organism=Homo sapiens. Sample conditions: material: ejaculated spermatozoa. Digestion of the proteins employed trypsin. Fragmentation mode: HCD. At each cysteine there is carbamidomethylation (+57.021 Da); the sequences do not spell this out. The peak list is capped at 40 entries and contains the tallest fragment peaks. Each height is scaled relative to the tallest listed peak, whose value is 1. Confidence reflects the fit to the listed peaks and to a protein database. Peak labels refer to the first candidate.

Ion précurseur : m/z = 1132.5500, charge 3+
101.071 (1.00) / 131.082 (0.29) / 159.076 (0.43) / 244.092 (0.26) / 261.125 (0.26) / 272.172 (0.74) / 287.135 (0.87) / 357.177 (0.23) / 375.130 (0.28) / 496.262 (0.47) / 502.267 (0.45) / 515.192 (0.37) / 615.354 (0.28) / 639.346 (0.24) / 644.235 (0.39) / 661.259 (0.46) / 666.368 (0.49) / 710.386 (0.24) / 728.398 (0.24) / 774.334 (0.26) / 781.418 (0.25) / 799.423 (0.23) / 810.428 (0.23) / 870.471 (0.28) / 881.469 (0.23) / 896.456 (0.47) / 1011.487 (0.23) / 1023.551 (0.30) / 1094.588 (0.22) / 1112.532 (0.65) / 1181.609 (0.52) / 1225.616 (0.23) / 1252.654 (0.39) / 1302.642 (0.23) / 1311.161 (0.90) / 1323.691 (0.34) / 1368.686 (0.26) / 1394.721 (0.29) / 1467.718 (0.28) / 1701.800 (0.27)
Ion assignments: imm(Q) 101.071; a2 131.082; b2 159.076; int NE 244.092; int PY 261.125; y2 272.172; b3 287.135; int NEL 357.177; int MNE 375.130; y4 496.262; int PYLQ 502.267; b5-NH3 515.192; int PYLQI 615.354; b6-NH3 644.235; b6 661.259; y6 666.368; y8 896.456; y9 1011.487; y10 1112.532; y11 1225.616; y23-NH3++ 1302.642; y23++ 1311.161; y13 1467.718
Likeliest peptide: SAQMNELPYLQIASFAYNQITDTEGISHPR as its M+1 isotope (high, 90%)
Monoisotopic mass: 3393.6300 Da | Intensity explained: 68% | Bond coverage: 12 of 29 | From protein: Leucine-rich repeat-containing protein 23 (LRRC23, Q53EV4) | Protein positions: 127-156 | Residues whose order the peaks leave open: S1-A2, M4-E6, P8-Y17, N18-Q19, T23-E24, G25-I26, S27-H28, P29-R30